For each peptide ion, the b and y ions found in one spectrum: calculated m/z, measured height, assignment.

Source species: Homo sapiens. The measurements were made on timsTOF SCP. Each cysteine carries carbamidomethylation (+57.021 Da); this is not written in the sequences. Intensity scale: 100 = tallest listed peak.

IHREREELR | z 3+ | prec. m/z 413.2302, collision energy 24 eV
m=831.432 h=63 "y6"
m=562.800 h=84 "y8++"
m=546.288 h=62 "y4"
m=536.294 h=75 "b4"
m=494.270 h=93 "y7++"
m=475.744 h=100 "b7++"
m=416.220 h=66 "y6++"
m=407.251 h=69 "b3"
m=351.698 h=72 "y5++"
m=346.701 h=78 "b5++"
m=288.203 h=83 "y2"

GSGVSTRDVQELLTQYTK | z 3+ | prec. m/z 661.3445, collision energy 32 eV
m=1342.696 h=26 "b13"
m=1337.695 h=25 "y11"
m=1229.612 h=43 "b12"
m=1123.599 h=14 "y9"
m=1116.528 h=36 "b11"
m=995.541 h=20 "y8"
m=987.485 h=49 "b10"
m=919.486 h=100 "y16++"
m=890.976 h=60 "y15++"
m=867.936 h=54 "b16++"
m=866.498 h=30 "y7"
m=859.427 h=61 "b9"
m=841.441 h=63 "y14++"
m=797.925 h=64 "y13++"
m=786.405 h=63 "b15++"
m=760.358 h=46 "b8"
m=753.414 h=67 "y6"
m=747.402 h=5 "y12++"
m=645.331 h=51 "b7"
m=640.330 h=79 "y5"
m=615.310 h=57 "b12++"
m=558.768 h=49 "b11++"
m=539.282 h=70 "y4"
m=494.246 h=63 "b10++"
m=433.753 h=64 "y7++"
m=430.217 h=71 "b9++"
m=411.224 h=40 "y3"
m=388.183 h=38 "b5"
m=377.211 h=54 "y6++"
m=301.151 h=50 "b4"
m=248.160 h=40 "y2"

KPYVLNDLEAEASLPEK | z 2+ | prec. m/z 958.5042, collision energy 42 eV
m=973.484 h=17 "y9"
m=644.361 h=40 "y6"
m=601.371 h=41 "b5"
m=573.324 h=52 "y5"
m=488.287 h=47 "b4"
m=486.292 h=32 "y4"
m=389.218 h=82 "b3"
m=373.208 h=100 "y3"
m=276.155 h=80 "y2"

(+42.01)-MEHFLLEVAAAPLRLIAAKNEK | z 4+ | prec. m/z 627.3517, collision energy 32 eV
m=942.439 h=69 "b7"
m=813.396 h=78 "b6"
m=733.446 h=9 "y14++"
m=700.312 h=17 "b5"
m=697.928 h=57 "y13++"
m=662.409 h=100 "y12++"
m=626.890 h=29 "y11++"
m=587.228 h=47 "b4"
m=521.257 h=65 "b8++"

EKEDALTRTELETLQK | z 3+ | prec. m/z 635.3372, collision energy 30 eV
m=887.981 h=18 "y15++"
m=823.933 h=71 "y14++"
m=815.420 h=80 "b14++"
m=759.412 h=63 "y13++"
m=758.878 h=81 "b13++"
m=731.430 h=66 "y6"
m=701.899 h=87 "y12++"
m=666.380 h=97 "y11++"
m=609.838 h=100 "y10++"
m=573.251 h=62 "b5"
m=559.314 h=71 "y9++"
m=489.303 h=58 "y4"
m=388.255 h=51 "y3"
m=387.187 h=72 "b3"